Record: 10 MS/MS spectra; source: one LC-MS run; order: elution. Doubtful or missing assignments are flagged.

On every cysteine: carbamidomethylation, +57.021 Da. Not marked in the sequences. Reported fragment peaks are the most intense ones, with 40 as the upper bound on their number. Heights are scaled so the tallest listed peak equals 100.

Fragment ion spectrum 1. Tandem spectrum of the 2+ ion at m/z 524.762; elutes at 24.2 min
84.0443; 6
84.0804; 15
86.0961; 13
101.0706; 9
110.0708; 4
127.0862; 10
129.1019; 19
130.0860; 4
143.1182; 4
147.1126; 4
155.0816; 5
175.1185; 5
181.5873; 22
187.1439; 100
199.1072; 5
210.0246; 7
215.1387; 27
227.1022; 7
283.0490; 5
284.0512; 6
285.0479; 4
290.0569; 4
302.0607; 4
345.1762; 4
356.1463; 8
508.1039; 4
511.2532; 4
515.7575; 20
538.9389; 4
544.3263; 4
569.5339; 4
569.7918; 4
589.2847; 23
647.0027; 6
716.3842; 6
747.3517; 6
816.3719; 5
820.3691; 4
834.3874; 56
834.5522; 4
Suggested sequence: TLSGTPEESK
How sure: 90%
Modified residues: none
Calculated monoisotopic mass: 1047.5084 Da
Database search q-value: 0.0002
Order not shown by the fragments: T1-L2, G4-T5, P6-S9
Ions assigned:
84.0443; 6 "immonium E-H2O"
84.0804; 15 "immonium K-NH3"
86.0961; 13 "immonium L/I"
101.0706; 9 "n/a"
110.0708; 4 "n/a"
127.0862; 10 "n/a"
129.1019; 19 "y1-H2O+"
130.0860; 4 "y1-NH3+"
143.1182; 4 "n/a"
147.1126; 4 "y1+"
155.0816; 5 "n/a"
175.1185; 5 "n/a"
181.5873; 22 "n/a"
187.1439; 100 "a2+"
199.1072; 5 "internal TP"
210.0246; 7 "n/a"
215.1387; 27 "b2+"
227.1022; 7 "internal PE"
283.0490; 5 "n/a"
284.0512; 6 "n/a"
285.0479; 4 "n/a"
290.0569; 4 "n/a"
302.0607; 4 "n/a"
345.1762; 4 "y3-H2O+"
356.1463; 8 "internal PEE"
508.1039; 4 "n/a"
511.2532; 4 "n/a"
515.7575; 20 "precursor-H2O++"
538.9389; 4 "n/a"
544.3263; 4 "n/a"
569.5339; 4 "n/a"
569.7918; 4 "n/a"
589.2847; 23 "y5+"
647.0027; 6 "n/a"
716.3842; 6 "n/a"
747.3517; 6 "y7+"
816.3719; 5 "y8-H2O+"
820.3691; 4 "n/a"
834.3874; 56 "y8+"
834.5522; 4 "n/a"

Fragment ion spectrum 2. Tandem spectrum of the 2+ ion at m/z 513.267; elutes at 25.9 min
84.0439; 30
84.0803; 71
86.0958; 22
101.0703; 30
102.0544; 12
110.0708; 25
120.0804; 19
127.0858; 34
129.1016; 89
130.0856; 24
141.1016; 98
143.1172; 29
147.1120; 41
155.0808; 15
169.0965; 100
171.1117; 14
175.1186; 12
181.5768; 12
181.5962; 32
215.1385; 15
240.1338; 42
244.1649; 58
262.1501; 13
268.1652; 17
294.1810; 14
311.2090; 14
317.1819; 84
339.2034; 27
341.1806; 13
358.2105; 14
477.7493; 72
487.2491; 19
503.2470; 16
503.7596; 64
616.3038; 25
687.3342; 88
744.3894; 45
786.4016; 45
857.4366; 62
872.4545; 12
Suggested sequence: APAVAEENPK
How sure: 99%
Modified residues: none
Calculated monoisotopic mass: 1024.5189 Da
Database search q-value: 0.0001
Order not shown by the fragments: none
Ions assigned:
84.0439; 30 "immonium E-H2O"
84.0803; 71 "immonium K-NH3"
86.0958; 22 "n/a"
101.0703; 30 "n/a"
102.0544; 12 "immonium E"
110.0708; 25 "n/a"
120.0804; 19 "n/a"
127.0858; 34 "n/a"
129.1016; 89 "y1-H2O+"
130.0856; 24 "y1-NH3+"
141.1016; 98 "a2+"
143.1172; 29 "internal AV-CO"
147.1120; 41 "y1+"
155.0808; 15 "n/a"
169.0965; 100 "b2+"
171.1117; 14 "internal AV"
175.1186; 12 "n/a"
181.5768; 12 "n/a"
181.5962; 32 "n/a"
215.1385; 15 "n/a"
240.1338; 42 "b3+"
244.1649; 58 "y2+"
262.1501; 13 "n/a"
268.1652; 17 "internal PAV"
294.1810; 14 "n/a"
311.2090; 14 "a4+"
317.1819; 84 "n/a"
339.2034; 27 "b4+"
341.1806; 13 "y3-NH3+"
358.2105; 14 "y3+"
477.7493; 72 "y9++"
487.2491; 19 "y4+"
503.2470; 16 "n/a"
503.7596; 64 "n/a"
616.3038; 25 "y5+"
687.3342; 88 "y6+"
744.3894; 45 "n/a"
786.4016; 45 "y7+"
857.4366; 62 "y8+"
872.4545; 12 "n/a"

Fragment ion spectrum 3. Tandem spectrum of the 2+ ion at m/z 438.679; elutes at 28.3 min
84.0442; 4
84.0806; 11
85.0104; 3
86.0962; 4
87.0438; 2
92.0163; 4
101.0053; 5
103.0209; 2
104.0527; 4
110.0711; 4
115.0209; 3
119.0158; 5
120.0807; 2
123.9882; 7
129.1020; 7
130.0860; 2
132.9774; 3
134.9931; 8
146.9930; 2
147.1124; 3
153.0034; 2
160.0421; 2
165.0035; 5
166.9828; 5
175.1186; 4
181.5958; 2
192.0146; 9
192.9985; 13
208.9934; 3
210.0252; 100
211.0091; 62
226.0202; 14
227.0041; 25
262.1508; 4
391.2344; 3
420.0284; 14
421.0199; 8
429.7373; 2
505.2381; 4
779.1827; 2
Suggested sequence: (-17.03)-QEMNESR
How sure: 90%
Modified residues: cyclisation to pyroglutamate on the N-terminus
Calculated monoisotopic mass: 875.3443 Da
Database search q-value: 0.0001
Order not shown by the fragments: Q1-M3, N4-E5
Ions assigned:
84.0442; 4 "a1+"
84.0806; 11 "n/a"
85.0104; 3 "n/a"
86.0962; 4 "n/a"
87.0438; 2 "n/a"
92.0163; 4 "n/a"
101.0053; 5 "n/a"
103.0209; 2 "n/a"
104.0527; 4 "immonium M"
110.0711; 4 "n/a"
115.0209; 3 "n/a"
119.0158; 5 "n/a"
120.0807; 2 "n/a"
123.9882; 7 "n/a"
129.1020; 7 "n/a"
130.0860; 2 "n/a"
132.9774; 3 "n/a"
134.9931; 8 "n/a"
146.9930; 2 "n/a"
147.1124; 3 "n/a"
153.0034; 2 "n/a"
160.0421; 2 "n/a"
165.0035; 5 "n/a"
166.9828; 5 "n/a"
175.1186; 4 "y1+"
181.5958; 2 "n/a"
192.0146; 9 "n/a"
192.9985; 13 "n/a"
208.9934; 3 "n/a"
210.0252; 100 "n/a"
211.0091; 62 "n/a"
226.0202; 14 "n/a"
227.0041; 25 "n/a"
262.1508; 4 "y2+"
391.2344; 3 "n/a"
420.0284; 14 "n/a"
421.0199; 8 "n/a"
429.7373; 2 "n/a"
505.2381; 4 "y4+"
779.1827; 2 "n/a"

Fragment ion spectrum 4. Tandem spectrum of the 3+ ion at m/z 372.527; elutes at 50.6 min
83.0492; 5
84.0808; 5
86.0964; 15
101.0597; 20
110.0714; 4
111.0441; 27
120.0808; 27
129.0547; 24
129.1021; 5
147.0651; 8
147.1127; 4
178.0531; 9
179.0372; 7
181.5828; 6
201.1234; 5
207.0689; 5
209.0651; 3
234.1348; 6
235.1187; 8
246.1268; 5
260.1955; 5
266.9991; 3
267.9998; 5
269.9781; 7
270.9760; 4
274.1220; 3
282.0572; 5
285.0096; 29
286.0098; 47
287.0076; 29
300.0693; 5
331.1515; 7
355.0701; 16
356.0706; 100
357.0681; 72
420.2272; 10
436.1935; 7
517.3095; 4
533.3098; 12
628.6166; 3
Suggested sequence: HPNSFICLK
How sure: 99%
Modified residues: only the fixed ones
Calculated monoisotopic mass: 1114.5593 Da
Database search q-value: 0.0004
Order not shown by the fragments: H1-P2, N3-S4
Ions assigned:
83.0492; 5 "n/a"
84.0808; 5 "immonium K-NH3"
86.0964; 15 "immonium L/I"
101.0597; 20 "n/a"
110.0714; 4 "immonium H"
111.0441; 27 "n/a"
120.0808; 27 "immonium F"
129.0547; 24 "n/a"
129.1021; 5 "y1-H2O+"
147.0651; 8 "n/a"
147.1127; 4 "y1+"
178.0531; 9 "n/a"
179.0372; 7 "n/a"
181.5828; 6 "n/a"
201.1234; 5 "n/a"
207.0689; 5 "n/a"
209.0651; 3 "n/a"
234.1348; 6 "n/a"
235.1187; 8 "b2+"
246.1268; 5 "n/a"
260.1955; 5 "y2+"
266.9991; 3 "n/a"
267.9998; 5 "n/a"
269.9781; 7 "n/a"
270.9760; 4 "n/a"
274.1220; 3 "n/a"
282.0572; 5 "n/a"
285.0096; 29 "n/a"
286.0098; 47 "n/a"
287.0076; 29 "n/a"
300.0693; 5 "n/a"
331.1515; 7 "b3-H2O+"
355.0701; 16 "n/a"
356.0706; 100 "n/a"
357.0681; 72 "n/a"
420.2272; 10 "y3+"
436.1935; 7 "b4+"
517.3095; 4 "n/a"
533.3098; 12 "y4+"
628.6166; 3 "n/a"

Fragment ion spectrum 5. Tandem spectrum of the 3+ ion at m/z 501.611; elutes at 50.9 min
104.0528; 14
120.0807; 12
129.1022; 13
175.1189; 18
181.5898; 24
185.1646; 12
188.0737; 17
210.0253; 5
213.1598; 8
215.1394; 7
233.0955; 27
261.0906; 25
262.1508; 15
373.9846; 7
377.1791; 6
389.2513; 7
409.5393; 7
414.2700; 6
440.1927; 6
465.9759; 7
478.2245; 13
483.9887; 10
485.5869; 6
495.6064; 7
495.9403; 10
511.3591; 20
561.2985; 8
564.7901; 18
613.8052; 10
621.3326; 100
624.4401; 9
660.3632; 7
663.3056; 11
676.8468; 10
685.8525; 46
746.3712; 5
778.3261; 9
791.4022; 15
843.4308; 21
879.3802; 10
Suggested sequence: KVALVITDGQTDSR
How sure: 99%
Modified residues: none
Calculated monoisotopic mass: 1501.8100 Da
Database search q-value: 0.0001
Order not shown by the fragments: K1-V5, G9-Q10
Ions assigned:
104.0528; 14 "n/a"
120.0807; 12 "n/a"
129.1022; 13 "n/a"
175.1189; 18 "y1+"
181.5898; 24 "n/a"
185.1646; 12 "n/a"
188.0737; 17 "n/a"
210.0253; 5 "n/a"
213.1598; 8 "n/a"
215.1394; 7 "n/a"
233.0955; 27 "n/a"
261.0906; 25 "n/a"
262.1508; 15 "y2+"
373.9846; 7 "n/a"
377.1791; 6 "y3+"
389.2513; 7 "n/a"
409.5393; 7 "n/a"
414.2700; 6 "n/a"
440.1927; 6 "y8++"
465.9759; 7 "n/a"
478.2245; 13 "y4+"
483.9887; 10 "n/a"
485.5869; 6 "n/a"
495.6064; 7 "precursor-H2O+++"
495.9403; 10 "precursor-NH3+++"
511.3591; 20 "b5+"
561.2985; 8 "n/a"
564.7901; 18 "n/a"
613.8052; 10 "n/a"
621.3326; 100 "b12++"
624.4401; 9 "b6+"
660.3632; 7 "n/a"
663.3056; 11 "y6+"
676.8468; 10 "n/a"
685.8525; 46 "n/a"
746.3712; 5 "n/a"
778.3261; 9 "y7+"
791.4022; 15 "n/a"
843.4308; 21 "n/a"
879.3802; 10 "y8+"

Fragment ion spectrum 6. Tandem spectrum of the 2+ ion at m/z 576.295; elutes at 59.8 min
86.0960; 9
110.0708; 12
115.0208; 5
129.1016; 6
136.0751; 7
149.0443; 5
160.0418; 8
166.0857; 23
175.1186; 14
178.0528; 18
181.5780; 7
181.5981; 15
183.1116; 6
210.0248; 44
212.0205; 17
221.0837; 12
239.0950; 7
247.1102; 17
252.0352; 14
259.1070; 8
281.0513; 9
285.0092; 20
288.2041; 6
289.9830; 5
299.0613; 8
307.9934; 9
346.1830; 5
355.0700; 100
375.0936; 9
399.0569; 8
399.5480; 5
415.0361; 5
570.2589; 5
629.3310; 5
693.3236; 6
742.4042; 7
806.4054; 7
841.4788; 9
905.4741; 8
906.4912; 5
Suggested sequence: VM(+15.99)VIEM(+15.99)ELR
How sure: 90%
Modified residues: oxidation on M2 and oxidation on M6
Calculated monoisotopic mass: 1150.5726 Da
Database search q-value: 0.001
Order not shown by the fragments: V1-M2, E5-E7
Ions assigned:
86.0960; 9 "immonium L/I"
110.0708; 12 "n/a"
115.0208; 5 "n/a"
129.1016; 6 "n/a"
136.0751; 7 "n/a"
149.0443; 5 "n/a"
160.0418; 8 "n/a"
166.0857; 23 "n/a"
175.1186; 14 "y1+"
178.0528; 18 "n/a"
181.5780; 7 "n/a"
181.5981; 15 "n/a"
183.1116; 6 "b2-CH4SO+"
210.0248; 44 "n/a"
212.0205; 17 "n/a"
221.0837; 12 "n/a"
239.0950; 7 "n/a"
247.1102; 17 "b2+"
252.0352; 14 "n/a"
259.1070; 8 "n/a"
281.0513; 9 "n/a"
285.0092; 20 "n/a"
288.2041; 6 "y2+"
289.9830; 5 "n/a"
299.0613; 8 "n/a"
307.9934; 9 "n/a"
346.1830; 5 "b3+"
355.0700; 100 "n/a"
375.0936; 9 "n/a"
399.0569; 8 "n/a"
399.5480; 5 "n/a"
415.0361; 5 "n/a"
570.2589; 5 "n/a"
629.3310; 5 "n/a"
693.3236; 6 "y5+"
742.4042; 7 "y6-CH4SO+"
806.4054; 7 "y6+"
841.4788; 9 "y7-CH4SO+"
905.4741; 8 "y7+"
906.4912; 5 "n/a"

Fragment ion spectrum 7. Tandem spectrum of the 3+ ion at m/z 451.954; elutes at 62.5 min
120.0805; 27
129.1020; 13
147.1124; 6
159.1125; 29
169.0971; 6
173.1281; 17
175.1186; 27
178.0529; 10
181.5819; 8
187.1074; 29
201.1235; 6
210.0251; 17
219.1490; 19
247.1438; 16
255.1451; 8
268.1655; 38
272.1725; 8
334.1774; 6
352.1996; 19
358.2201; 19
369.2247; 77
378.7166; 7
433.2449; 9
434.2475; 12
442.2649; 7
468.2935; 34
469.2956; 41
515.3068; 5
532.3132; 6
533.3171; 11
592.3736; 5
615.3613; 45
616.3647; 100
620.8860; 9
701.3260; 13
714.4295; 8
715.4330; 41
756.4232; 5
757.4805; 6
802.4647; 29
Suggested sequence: LGNLAKPTVIISK
How sure: 90%
Modified residues: none
Calculated monoisotopic mass: 1352.8391 Da
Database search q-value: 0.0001
Order not shown by the fragments: N3-K6, P7-S12
Ions assigned:
120.0805; 27 "n/a"
129.1020; 13 "y1-H2O+"
147.1124; 6 "y1+"
159.1125; 29 "n/a"
169.0971; 6 "n/a"
173.1281; 17 "n/a"
175.1186; 27 "n/a"
178.0529; 10 "n/a"
181.5819; 8 "n/a"
187.1074; 29 "n/a"
201.1235; 6 "n/a"
210.0251; 17 "n/a"
219.1490; 19 "n/a"
247.1438; 16 "n/a"
255.1451; 8 "n/a"
268.1655; 38 "n/a"
272.1725; 8 "n/a"
334.1774; 6 "n/a"
352.1996; 19 "n/a"
358.2201; 19 "n/a"
369.2247; 77 "n/a"
378.7166; 7 "n/a"
433.2449; 9 "n/a"
434.2475; 12 "n/a"
442.2649; 7 "n/a"
468.2935; 34 "n/a"
469.2956; 41 "n/a"
515.3068; 5 "n/a"
532.3132; 6 "n/a"
533.3171; 11 "n/a"
592.3736; 5 "y11++"
615.3613; 45 "n/a"
616.3647; 100 "n/a"
620.8860; 9 "y12++"
701.3260; 13 "n/a"
714.4295; 8 "n/a"
715.4330; 41 "n/a"
756.4232; 5 "n/a"
757.4805; 6 "y7+"
802.4647; 29 "n/a"
Another precursor seems to contribute: VSVFVPPR, 2+, precursor 450.77. Ions: y1+ 175.1186, b2+ 187.1074, y2+ 272.1725, y3+ 369.2247, b4+ 433.2449, y4+ 468.2935, b5+ 532.3132, y5+ 615.3613, y6+ 714.4295

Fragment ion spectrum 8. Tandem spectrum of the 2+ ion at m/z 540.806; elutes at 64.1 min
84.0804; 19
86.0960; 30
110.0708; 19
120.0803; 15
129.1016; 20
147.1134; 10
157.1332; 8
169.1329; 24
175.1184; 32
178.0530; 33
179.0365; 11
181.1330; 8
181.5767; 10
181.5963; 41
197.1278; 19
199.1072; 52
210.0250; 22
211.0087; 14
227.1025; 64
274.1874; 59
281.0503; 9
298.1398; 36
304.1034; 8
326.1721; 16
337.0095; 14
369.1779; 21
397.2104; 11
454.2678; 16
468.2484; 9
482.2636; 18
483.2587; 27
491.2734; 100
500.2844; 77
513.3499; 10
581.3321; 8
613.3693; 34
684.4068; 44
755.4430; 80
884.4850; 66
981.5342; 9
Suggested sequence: VPEAALPEVR
How sure: 99%
Modified residues: none
Calculated monoisotopic mass: 1079.5975 Da
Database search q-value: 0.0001
Order not shown by the fragments: P7-E8
Ions assigned:
84.0804; 19 "n/a"
86.0960; 30 "immonium L/I"
110.0708; 19 "n/a"
120.0803; 15 "n/a"
129.1016; 20 "n/a"
147.1134; 10 "n/a"
157.1332; 8 "n/a"
169.1329; 24 "a2+"
175.1184; 32 "y1+"
178.0530; 33 "n/a"
179.0365; 11 "n/a"
181.1330; 8 "n/a"
181.5767; 10 "n/a"
181.5963; 41 "n/a"
197.1278; 19 "b2+"
199.1072; 52 "internal PE-CO"
210.0250; 22 "n/a"
211.0087; 14 "n/a"
227.1025; 64 "internal PE"
274.1874; 59 "y2+"
281.0503; 9 "n/a"
298.1398; 36 "internal PEA"
304.1034; 8 "n/a"
326.1721; 16 "b3+"
337.0095; 14 "n/a"
369.1779; 21 "internal PEAA"
397.2104; 11 "b4+"
454.2678; 16 "n/a"
468.2484; 9 "b5+"
482.2636; 18 "internal PEAAL"
483.2587; 27 "y4-NH3+"
491.2734; 100 "y9++"
500.2844; 77 "y4+"
513.3499; 10 "n/a"
581.3321; 8 "b6+"
613.3693; 34 "y5+"
684.4068; 44 "y6+"
755.4430; 80 "y7+"
884.4850; 66 "y8+"
981.5342; 9 "y9+"

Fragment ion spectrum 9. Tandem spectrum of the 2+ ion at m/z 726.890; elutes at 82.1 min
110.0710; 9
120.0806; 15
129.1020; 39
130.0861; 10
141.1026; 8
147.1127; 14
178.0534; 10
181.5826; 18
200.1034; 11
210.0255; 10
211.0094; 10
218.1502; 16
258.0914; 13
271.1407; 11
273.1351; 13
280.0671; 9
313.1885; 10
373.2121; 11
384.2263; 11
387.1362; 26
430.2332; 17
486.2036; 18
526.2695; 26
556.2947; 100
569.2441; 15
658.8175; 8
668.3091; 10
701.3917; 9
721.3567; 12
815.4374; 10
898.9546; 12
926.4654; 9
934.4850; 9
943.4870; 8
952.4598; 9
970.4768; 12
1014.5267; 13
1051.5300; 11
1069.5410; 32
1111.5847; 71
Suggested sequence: KFEDFQVELVAK
How sure: 60%
Ions assigned:
110.0710; 9 "n/a"
120.0806; 15 "immonium F"
129.1020; 39 "y1-H2O+"
130.0861; 10 "y1-NH3+"
141.1026; 8 "n/a"
147.1127; 14 "y1+"
178.0534; 10 "n/a"
181.5826; 18 "n/a"
200.1034; 11 "n/a"
210.0255; 10 "n/a"
211.0094; 10 "n/a"
218.1502; 16 "y2+"
258.0914; 13 "n/a"
271.1407; 11 "n/a"
273.1351; 13 "n/a"
280.0671; 9 "n/a"
313.1885; 10 "n/a"
373.2121; 11 "n/a"
384.2263; 11 "n/a"
387.1362; 26 "n/a"
430.2332; 17 "n/a"
486.2036; 18 "n/a"
526.2695; 26 "n/a"
556.2947; 100 "n/a"
569.2441; 15 "n/a"
658.8175; 8 "n/a"
668.3091; 10 "n/a"
701.3917; 9 "n/a"
721.3567; 12 "n/a"
815.4374; 10 "n/a"
898.9546; 12 "n/a"
926.4654; 9 "n/a"
934.4850; 9 "n/a"
943.4870; 8 "n/a"
952.4598; 9 "n/a"
970.4768; 12 "n/a"
1014.5267; 13 "n/a"
1051.5300; 11 "n/a"
1069.5410; 32 "n/a"
1111.5847; 71 "n/a"

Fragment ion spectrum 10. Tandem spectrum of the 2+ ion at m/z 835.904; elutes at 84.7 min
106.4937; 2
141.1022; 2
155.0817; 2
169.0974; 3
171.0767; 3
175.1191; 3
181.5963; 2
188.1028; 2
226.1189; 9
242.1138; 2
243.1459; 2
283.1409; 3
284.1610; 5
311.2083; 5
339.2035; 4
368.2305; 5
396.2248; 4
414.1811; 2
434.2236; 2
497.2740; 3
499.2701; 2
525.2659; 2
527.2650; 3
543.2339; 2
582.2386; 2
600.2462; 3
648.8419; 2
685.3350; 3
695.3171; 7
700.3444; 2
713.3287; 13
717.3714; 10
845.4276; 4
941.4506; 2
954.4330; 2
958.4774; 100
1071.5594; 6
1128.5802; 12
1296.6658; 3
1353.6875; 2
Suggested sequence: GEMGPAGIP(+15.99)GAPGLM(+15.99)GAR
How sure: 85%
Modified residues: oxidation on P9 and oxidation on M15
Calculated monoisotopic mass: 1669.7916 Da
Order not shown by the fragments: G1-M3, P5-A6, G10-A11, P12-A17
Ions assigned:
106.4937; 2 "n/a"
141.1022; 2 "internal PA-CO"
155.0817; 2 "internal GP"
169.0974; 3 "internal PA"
171.0767; 3 "internal P(+15.99)G"
175.1191; 3 "y1+"
181.5963; 2 "n/a"
188.1028; 2 "n/a"
226.1189; 9 "internal GPA"
242.1138; 2 "internal P(+15.99)GA"
243.1459; 2 "n/a"
283.1409; 3 "internal GPAG"
284.1610; 5 "internal GIP(+15.99)"
311.2083; 5 "n/a"
339.2035; 4 "internal PAGI"
368.2305; 5 "n/a"
396.2248; 4 "n/a"
414.1811; 2 "n/a"
434.2236; 2 "n/a"
497.2740; 3 "n/a"
499.2701; 2 "n/a"
525.2659; 2 "n/a"
527.2650; 3 "n/a"
543.2339; 2 "n/a"
582.2386; 2 "b7-H2O+"
600.2462; 3 "b7+"
648.8419; 2 "y14++"
685.3350; 3 "a8+"
695.3171; 7 "b8-H2O+"
700.3444; 2 "y7-NH3+"
713.3287; 13 "b8+"
717.3714; 10 "y7+"
845.4276; 4 "y9+"
941.4506; 2 "y10-NH3+"
954.4330; 2 "b11+"
958.4774; 100 "y10+"
1071.5594; 6 "y11+"
1128.5802; 12 "y12+"
1296.6658; 3 "y14+"
1353.6875; 2 "y15+"

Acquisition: In terms of species, the sample is from Homo sapiens. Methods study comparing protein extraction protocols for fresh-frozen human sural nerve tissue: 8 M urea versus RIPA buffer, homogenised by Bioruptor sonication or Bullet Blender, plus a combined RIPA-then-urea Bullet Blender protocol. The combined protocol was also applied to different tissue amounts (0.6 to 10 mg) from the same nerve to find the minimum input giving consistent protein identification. Sample conditions: material: sural nerve tissue, fresh frozen; extract: RIPA buffer then 8 M urea, Bullet Blender; dose: 600 µg tissue. The proteins were cleaved with trypsin. Note that the data were acquired on Orbitrap Eclipse with HCD fragmentation.